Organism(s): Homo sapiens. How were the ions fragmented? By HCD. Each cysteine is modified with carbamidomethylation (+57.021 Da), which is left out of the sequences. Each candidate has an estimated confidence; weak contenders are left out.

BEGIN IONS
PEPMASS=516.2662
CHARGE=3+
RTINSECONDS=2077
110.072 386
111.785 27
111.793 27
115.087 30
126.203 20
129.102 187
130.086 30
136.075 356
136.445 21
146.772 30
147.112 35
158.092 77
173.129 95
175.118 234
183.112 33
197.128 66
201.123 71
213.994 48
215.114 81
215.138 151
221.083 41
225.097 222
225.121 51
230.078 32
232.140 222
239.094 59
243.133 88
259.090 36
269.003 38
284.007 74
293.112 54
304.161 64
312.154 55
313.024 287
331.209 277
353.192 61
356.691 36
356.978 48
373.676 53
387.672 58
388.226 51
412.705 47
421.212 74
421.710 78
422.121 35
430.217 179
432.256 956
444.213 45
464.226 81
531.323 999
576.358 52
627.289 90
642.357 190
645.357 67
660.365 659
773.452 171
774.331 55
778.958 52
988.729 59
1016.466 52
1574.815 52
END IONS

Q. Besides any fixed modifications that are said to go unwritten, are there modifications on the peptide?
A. Yes, specifically deamidation on Q8.

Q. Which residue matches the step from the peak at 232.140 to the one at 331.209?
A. The gap equals 99.069 and corresponds to valine (V), which has a residue mass of 99.068.

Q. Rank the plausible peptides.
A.
1. HSKYEELQ[Deamidated]VTVGR 99%

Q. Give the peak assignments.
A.
531.323  y(5)
432.256  y(4)
660.365  y(6)
110.072  immonium H
136.075  immonium Y
331.209  y(3)
175.118  y(1)
232.140  y(2)
225.097  b(2)
642.357  y(6)-H2O
773.452  y(7)
215.138  int(EL-CO)
173.129  int(VT-CO)
627.289  b(5)-H2O
243.133  int(EL)
215.114  y(2)-NH3
158.092  y(1)-NH3
201.123  int(VT)
353.192  b(3)
387.672  b(6)^2
293.112  int(YE)
1016.466  b(8)
225.121  int(EL-H2O)
444.213  b(7)^2
259.090  int(EE)
183.112  int(VT-H2O)